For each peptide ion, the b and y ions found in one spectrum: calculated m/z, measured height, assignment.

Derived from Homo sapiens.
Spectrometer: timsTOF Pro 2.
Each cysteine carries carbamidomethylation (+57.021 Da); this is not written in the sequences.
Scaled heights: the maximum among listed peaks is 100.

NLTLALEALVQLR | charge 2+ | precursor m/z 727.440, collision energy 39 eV
228.134; 15 "b2"
288.203; 14 "y2"
329.182; 42 "b3"
416.262; 12 "y3"
442.266; 21 "b4"
513.303; 12 "b5"
515.330; 27 "y4"
626.387; 24 "b6"
628.414; 6 "y5"
699.451; 32 "y6"
826.467; 18 "b8"
828.494; 20 "y7"
939.551; 10 "b9"
941.578; 59 "y8"
1012.615; 100 "y9"
1125.699; 28 "y10"
1226.747; 19 "y11"

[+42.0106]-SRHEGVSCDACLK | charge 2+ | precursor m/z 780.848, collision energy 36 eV
420.228; 100 "y3"
423.210; 81 "b3"
491.265; 56 "y4"
552.253; 50 "b4"
708.342; 71 "b6"
1070.432; 21 "b9"
1301.500; 50 "b11"

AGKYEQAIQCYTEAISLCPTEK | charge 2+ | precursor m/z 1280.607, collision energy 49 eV
474.256; 53 "y4"
634.286; 100 "y5"
748.362; 64 "b7"
834.403; 21 "y7"
1018.524; 83 "y9"
1147.566; 49 "y10"

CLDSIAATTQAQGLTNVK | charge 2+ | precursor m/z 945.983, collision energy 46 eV
274.122; 94 "b2"
360.224; 52 "y3"
389.149; 88 "b3"
461.272; 89 "y4"
476.181; 100 "b4"
574.356; 38 "y5"
589.265; 36 "b5"
631.377; 33 "y6"
660.302; 20 "b6"
731.339; 76 "b7"
759.436; 15 "y7"
830.473; 30 "y8"
832.387; 32 "b8"
933.435; 39 "b9"
958.532; 38 "y9"
1059.579; 80 "y10"
1061.493; 67 "b10"
1132.530; 50 "b11"
1160.627; 36 "y11"
1231.664; 73 "y12"
1302.701; 48 "y13"
1415.785; 30 "y14"
1502.817; 32 "y15"

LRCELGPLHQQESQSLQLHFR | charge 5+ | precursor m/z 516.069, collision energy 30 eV
270.192; 67 "b2"
322.187; 23 "y2"
350.698; 70 "y5++"
430.223; 88 "b3"
459.246; 74 "y3"
538.787; 36 "b9++"
558.301; 70 "y9++"
559.266; 55 "b4"
572.330; 100 "y4"
672.350; 19 "b5"
700.389; 48 "y5"
729.371; 64 "b6"
731.367; 49 "b12++"
813.473; 10 "y6"
900.505; 40 "y7"
939.508; 56 "b8"
1076.567; 37 "b9"

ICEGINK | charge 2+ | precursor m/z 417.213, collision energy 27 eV
261.156; 79 "y2"
274.122; 78 "b2"
374.240; 19 "y3"
403.165; 64 "b3"
431.261; 76 "y4"
460.186; 100 "b4"
560.304; 48 "y5"
720.334; 48 "y6"

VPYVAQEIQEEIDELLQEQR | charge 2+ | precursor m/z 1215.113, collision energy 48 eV
360.192; 35 "b3"
432.220; 68 "y3"
459.260; 31 "b4"
530.297; 14 "b5"
560.279; 81 "y4"
673.363; 44 "y5"
786.447; 100 "y6"
787.398; 19 "b7"
900.483; 15 "b8"
915.489; 50 "y7"
1030.516; 32 "y8"
1143.600; 14 "y9"
1157.584; 36 "b10"
1272.643; 42 "y10"
1286.626; 19 "b11"
1399.710; 57 "b12"
1401.686; 94 "y11"
1514.737; 53 "b13"
1529.744; 35 "y12"
1642.828; 31 "y13"

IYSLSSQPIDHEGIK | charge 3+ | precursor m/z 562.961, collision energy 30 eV
277.155; 30 "b2"
317.218; 71 "y3"
364.187; 37 "b3"
446.261; 32 "y4"
454.745; 14 "y8++"
518.775; 20 "y9++"
562.291; 73 "y10++"
583.320; 75 "y5"
605.807; 52 "y11++"
621.312; 15 "b11++"
698.347; 40 "y6"
705.865; 16 "y13++"
779.393; 8 "b7"
811.431; 26 "y7"
908.484; 100 "y8"
1036.542; 14 "y9"
1123.574; 19 "y10"
1210.606; 16 "y11"

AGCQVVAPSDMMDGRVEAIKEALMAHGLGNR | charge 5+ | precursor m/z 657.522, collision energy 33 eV
289.096; 38 "b3"
327.178; 100 "y6++"
346.183; 23 "y3"
417.155; 21 "b4"
459.267; 63 "y4"
516.224; 68 "b5"
516.289; 53 "y5"
520.277; 35 "y10++"
584.798; 23 "y11++"
653.348; 52 "y6"
724.385; 17 "y7"
855.425; 21 "y8"
961.523; 46 "y18++"
1039.547; 29 "y10"
1168.589; 28 "y11"
1296.684; 9 "y12"

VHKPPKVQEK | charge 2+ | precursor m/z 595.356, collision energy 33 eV
237.135; 72 "b2"
276.155; 18 "y2"
365.230; 13 "b3"
404.214; 23 "y3"
503.282; 52 "y4"
559.335; 33 "b5"
631.377; 27 "y5"
728.430; 43 "y6"
786.498; 28 "b7"
825.483; 100 "y7"
914.557; 6 "b8"
953.578; 37 "y8"
1043.600; 24 "b9"
1090.637; 6 "y9"

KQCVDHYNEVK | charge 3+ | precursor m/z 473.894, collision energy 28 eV
246.181; 21 "y2"
384.677; 79 "b6++"
395.198; 52 "y6++"
489.267; 90 "y4"
502.246; 29 "y8++"
523.230; 100 "b8++"
582.261; 40 "y9++"
587.751; 50 "b9++"
631.287; 57 "b5"
637.285; 26 "b10++"
652.330; 69 "y5"
768.346; 45 "b6"
789.389; 34 "y6"
904.416; 20 "y7"
1163.515; 25 "y9"

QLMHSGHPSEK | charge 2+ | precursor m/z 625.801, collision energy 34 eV
242.150; 79 "b2"
276.155; 41 "y2"
373.190; 37 "b3"
460.240; 100 "y4"
597.299; 10 "y5"
654.321; 35 "y6"
741.353; 70 "y7"
791.362; 9 "b7"
878.411; 36 "y8"
1104.489; 10 "b10"

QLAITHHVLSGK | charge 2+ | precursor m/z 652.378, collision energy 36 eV
242.150; 58 "b2"
291.166; 30 "y3"
404.250; 100 "y4"
503.319; 19 "y5"
640.378; 21 "y6"
664.378; 10 "b6"
777.437; 64 "y7"
878.484; 40 "y8"
991.568; 19 "y9"
1013.589; 11 "b9"
1062.605; 22 "y10"
1100.621; 9 "b10"

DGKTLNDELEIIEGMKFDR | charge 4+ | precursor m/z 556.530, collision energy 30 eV
290.146; 57 "y2"
372.680; 24 "b7++"
377.189; 28 "y6++"
402.198; 79 "b4"
437.201; 84 "b8++"
437.214; 33 "y3"
498.253; 100 "y8++"
515.282; 48 "b5"
554.795; 69 "y9++"
565.309; 49 "y4"
619.316; 29 "y10++"
629.325; 52 "b6"
675.858; 34 "y11++"
696.350; 36 "y5"
740.379; 29 "y12++"
744.352; 28 "b7"
753.371; 78 "y6"
873.395; 33 "b8"
882.414; 59 "y7"
995.498; 38 "y8"
1108.582; 67 "y9"
1237.625; 81 "y10"